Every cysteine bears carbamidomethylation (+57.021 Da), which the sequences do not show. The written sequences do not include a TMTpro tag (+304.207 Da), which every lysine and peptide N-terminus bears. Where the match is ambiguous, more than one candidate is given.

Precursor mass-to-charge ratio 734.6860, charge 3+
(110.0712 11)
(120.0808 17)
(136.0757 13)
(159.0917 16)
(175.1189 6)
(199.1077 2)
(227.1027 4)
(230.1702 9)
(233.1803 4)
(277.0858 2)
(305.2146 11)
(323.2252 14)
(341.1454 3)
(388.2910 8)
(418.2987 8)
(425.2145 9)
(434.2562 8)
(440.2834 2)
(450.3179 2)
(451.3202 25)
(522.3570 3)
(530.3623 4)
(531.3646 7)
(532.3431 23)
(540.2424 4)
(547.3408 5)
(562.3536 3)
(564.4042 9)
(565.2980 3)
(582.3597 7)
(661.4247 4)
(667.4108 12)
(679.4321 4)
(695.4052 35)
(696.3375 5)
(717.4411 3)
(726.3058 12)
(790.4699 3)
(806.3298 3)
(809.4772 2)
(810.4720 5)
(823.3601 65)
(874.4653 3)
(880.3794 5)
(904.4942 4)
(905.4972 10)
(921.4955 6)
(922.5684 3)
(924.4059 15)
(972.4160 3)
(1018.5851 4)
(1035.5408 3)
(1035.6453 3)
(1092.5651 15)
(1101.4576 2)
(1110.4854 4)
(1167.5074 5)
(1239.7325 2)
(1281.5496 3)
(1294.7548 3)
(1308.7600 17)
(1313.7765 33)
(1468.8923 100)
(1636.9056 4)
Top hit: LNYPENGWTPGEDSYR
P(correct): 99%
Modified residues: only the fixed ones
Calculated monoisotopic mass: 2201.0350 Da
Explained intensity: 43%
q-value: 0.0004
Measured neutral mass: 2201.036 Da
Residues whose order the peaks leave open: P4-E5, G11-E12, S14-Y15
Matched peaks:
(110.0712 11) <?>
(120.0808 17) <?>
(136.0757 13) <imm. Y>
(159.0917 16) <imm. W>
(175.1189 6) <y1>
(199.1077 2) <int(TP)>
(227.1027 4) <int(PE)>
(230.1702 9) <?>
(233.1803 4) <?>
(277.0858 2) <?>
(305.2146 11) <intact tag>
(323.2252 14) <?>
(341.1454 3) <int(PEN)>
(388.2910 8) <?>
(418.2987 8) <b1>
(425.2145 9) <y3>
(434.2562 8) <?>
(440.2834 2) <?>
(450.3179 2) <?>
(451.3202 25) <?>
(522.3570 3) <?>
(530.3623 4) <?>
(531.3646 7) <?>
(532.3431 23) <b2>
(540.2424 4) <y4>
(547.3408 5) <?>
(562.3536 3) <?>
(564.4042 9) <?>
(565.2980 3) <?>
(582.3597 7) <?>
(661.4247 4) <?>
(667.4108 12) <a3>
(679.4321 4) <?>
(695.4052 35) <b3>
(696.3375 5) <?>
(717.4411 3) <?>
(726.3058 12) <y6>
(790.4699 3) <?>
(806.3298 3) <y7-NH3>
(809.4772 2) <?>
(810.4720 5) <?>
(823.3601 65) <y7>
(874.4653 3) <?>
(880.3794 5) <?>
(904.4942 4) <?>
(905.4972 10) <?>
(921.4955 6) <b5>
(922.5684 3) <?>
(924.4059 15) <y8>
(972.4160 3) <?>
(1018.5851 4) <?>
(1035.5408 3) <b6>
(1035.6453 3) <?>
(1092.5651 15) <b7>
(1101.4576 2) <?>
(1110.4854 4) <y9>
(1167.5074 5) <y10>
(1239.7325 2) <?>
(1281.5496 3) <y11>
(1294.7548 3) <?>
(1308.7600 17) <?>
(1313.7765 33) <?>
(1468.8923 100) <?>
(1636.9056 4) <?>

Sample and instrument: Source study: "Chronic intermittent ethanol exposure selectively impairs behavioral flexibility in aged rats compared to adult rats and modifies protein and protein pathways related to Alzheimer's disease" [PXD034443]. The sample comes from Rattus norvegicus. Sample conditions: material: hippocampus; time: young adult (8 weeks old at start); tmt mix: ethanol gavage and water gavage rats; fraction: 19. Proteins were subjected to digestion with trypsin. The experiment used Q Exactive HF as its mass spectrometer.